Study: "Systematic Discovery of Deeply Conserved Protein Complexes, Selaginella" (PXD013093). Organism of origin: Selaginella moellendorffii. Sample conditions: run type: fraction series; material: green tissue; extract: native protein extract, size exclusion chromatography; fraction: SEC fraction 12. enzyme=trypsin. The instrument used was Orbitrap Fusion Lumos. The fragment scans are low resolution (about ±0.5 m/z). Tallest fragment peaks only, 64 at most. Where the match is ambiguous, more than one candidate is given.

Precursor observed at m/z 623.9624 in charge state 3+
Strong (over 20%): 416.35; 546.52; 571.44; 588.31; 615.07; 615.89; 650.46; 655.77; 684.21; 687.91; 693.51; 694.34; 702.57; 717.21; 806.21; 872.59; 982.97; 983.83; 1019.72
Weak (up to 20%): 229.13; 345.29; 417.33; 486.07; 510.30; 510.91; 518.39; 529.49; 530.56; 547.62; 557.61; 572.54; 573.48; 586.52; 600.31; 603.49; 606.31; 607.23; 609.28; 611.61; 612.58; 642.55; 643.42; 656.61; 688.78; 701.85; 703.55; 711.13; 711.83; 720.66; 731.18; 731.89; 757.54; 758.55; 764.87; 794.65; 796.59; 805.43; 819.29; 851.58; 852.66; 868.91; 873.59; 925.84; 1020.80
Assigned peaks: 571.44 = y4, 642.55 = y5, 757.54 = y6, 872.59 = y7, 1019.72 = y8, 510.30 = y8++, 612.58 = y10++, 805.43 = y13++, 518.39 = b4, 794.65 = b6, 851.58 = b7, 557.61 = b9++, 615.07 = b10++, 650.46 = b11++, 796.59 = y13-H2O++, 572.54 = y4 iso1, 852.66 = b7 iso1, 873.59 = y7 iso1, 1020.80 = y8 iso1
Proposed sequence: FLKEEFGFDDAFNYK (0.99)
Modified residues: none
Monoisotopic mass: 1868.8621 Da
Error: +1.7 ppm
Cleavages seen: 9 of 14
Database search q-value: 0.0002
Order not shown by the fragments: F1-L2, K3-E4, F12-K15